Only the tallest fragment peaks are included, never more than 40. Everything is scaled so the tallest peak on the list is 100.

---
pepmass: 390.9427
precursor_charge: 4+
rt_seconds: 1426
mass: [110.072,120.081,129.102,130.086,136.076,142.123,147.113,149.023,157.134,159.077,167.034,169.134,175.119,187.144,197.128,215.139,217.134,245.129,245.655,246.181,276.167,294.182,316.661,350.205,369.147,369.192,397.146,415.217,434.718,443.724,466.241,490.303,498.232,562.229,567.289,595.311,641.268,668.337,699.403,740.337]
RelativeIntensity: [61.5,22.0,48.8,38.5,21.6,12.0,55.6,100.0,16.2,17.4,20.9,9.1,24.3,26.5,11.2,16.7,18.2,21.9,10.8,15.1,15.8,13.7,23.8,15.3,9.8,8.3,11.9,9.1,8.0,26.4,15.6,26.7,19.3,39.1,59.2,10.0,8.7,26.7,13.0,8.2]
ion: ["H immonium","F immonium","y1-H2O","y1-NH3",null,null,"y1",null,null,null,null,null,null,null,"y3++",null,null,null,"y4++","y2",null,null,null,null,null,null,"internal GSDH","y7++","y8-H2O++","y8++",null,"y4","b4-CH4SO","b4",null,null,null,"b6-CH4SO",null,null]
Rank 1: M[Oxidation]REELGSDHPFVK, 99%
Modifications: oxidation on M1 | Formula: C67H105N19O22S | Calculated monoisotopic mass: 1559.7402 Da | Precursor error: +0.9 ppm | Stretches of unproven order: M1-E4, S7-H9

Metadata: The sample was sourced from Myxococcus xanthus DK 1622. Sample conditions: strain: DK1622 derivative. Peptides were generated by digestion with trypsin. Instrument used: Q Exactive.